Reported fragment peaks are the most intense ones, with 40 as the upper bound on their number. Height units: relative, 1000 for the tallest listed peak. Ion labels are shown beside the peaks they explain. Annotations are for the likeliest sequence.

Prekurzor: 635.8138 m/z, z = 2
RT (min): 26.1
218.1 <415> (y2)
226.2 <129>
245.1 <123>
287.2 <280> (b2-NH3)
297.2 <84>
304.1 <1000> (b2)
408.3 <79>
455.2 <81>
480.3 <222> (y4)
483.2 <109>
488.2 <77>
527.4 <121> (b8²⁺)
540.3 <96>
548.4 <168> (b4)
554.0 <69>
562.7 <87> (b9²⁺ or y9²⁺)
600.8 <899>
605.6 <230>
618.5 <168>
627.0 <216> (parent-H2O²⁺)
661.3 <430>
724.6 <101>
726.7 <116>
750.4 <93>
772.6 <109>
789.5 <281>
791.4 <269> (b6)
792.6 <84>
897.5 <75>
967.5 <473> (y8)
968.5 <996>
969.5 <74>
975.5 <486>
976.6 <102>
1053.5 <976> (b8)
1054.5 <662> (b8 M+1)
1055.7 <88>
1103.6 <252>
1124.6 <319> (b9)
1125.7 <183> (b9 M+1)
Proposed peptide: FRPFNEFDAK
Certainty: almost certain, 99%
Modified residues: none; Chemical formula: C60H83N15O16; Theoretical neutral mass: 1269.6142 Da; Precursor mass error: -0.9 ppm; Matched intensity: 50%; Cleavages seen: 5 of 9; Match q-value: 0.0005; From protein: LysM domain-containing protein (Tb05.45E22.300, Q57Z45)

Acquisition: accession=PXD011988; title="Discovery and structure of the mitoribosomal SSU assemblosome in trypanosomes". The sample derives from Trypanosoma brucei brucei TREU927. Protease for the digest: trypsin. Acquisition instrument: LTQ Orbitrap Elite. The fragment scans are low resolution (about ±0.5 m/z).